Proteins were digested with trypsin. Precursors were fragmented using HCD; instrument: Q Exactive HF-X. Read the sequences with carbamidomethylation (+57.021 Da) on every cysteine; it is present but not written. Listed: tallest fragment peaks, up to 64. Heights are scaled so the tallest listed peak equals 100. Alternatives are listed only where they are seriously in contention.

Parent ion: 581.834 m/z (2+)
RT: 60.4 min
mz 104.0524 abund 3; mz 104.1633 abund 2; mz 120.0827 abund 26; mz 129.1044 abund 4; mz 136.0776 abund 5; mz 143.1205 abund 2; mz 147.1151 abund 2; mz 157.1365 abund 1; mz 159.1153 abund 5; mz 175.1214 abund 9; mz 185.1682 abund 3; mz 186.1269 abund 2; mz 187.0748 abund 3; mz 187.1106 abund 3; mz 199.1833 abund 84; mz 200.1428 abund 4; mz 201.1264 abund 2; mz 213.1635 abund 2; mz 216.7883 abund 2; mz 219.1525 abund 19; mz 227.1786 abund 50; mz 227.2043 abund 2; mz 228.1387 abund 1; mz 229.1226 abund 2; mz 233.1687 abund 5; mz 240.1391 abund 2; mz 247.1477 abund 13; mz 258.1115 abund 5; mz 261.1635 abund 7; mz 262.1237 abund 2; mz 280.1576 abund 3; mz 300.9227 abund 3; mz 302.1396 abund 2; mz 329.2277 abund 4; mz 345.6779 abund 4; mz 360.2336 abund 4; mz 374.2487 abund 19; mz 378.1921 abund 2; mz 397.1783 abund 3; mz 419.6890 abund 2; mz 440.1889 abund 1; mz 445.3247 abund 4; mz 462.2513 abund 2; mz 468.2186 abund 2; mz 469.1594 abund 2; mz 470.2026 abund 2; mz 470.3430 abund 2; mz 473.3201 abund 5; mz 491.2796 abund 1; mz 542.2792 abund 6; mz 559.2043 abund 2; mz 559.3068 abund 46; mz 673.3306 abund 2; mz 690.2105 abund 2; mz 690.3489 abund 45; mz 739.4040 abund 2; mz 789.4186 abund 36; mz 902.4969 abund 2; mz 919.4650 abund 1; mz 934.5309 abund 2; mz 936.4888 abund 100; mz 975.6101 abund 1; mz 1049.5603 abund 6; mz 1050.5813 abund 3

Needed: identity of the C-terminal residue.
That is arginine (R).

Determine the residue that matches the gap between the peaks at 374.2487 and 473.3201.
The gap equals 99.0714 and corresponds to valine (V), which has a residue mass of 99.0684.

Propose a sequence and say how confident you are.
IIFVMPTWR, 99%

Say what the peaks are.
104.0524 -> M immonium; 120.0827 -> F immonium; 175.1214 -> y1; 199.1833 -> a2; 219.1525 -> int FV-CO; 227.1786 -> b2; 233.1687 -> int IF-CO; 247.1477 -> int FV; 261.1635 -> int IF; 280.1576 -> y4++; 345.6779 -> y5++; 360.2336 -> int IFV; 374.2487 -> b3; 378.1921 -> int FVM; 445.3247 -> a4; 462.2513 -> y3; 473.3201 -> b4; 542.2792 -> y4-NH3; 559.3068 -> y4; 690.3489 -> y5; 789.4186 -> y6; 919.4650 -> y7-NH3; 936.4888 -> y7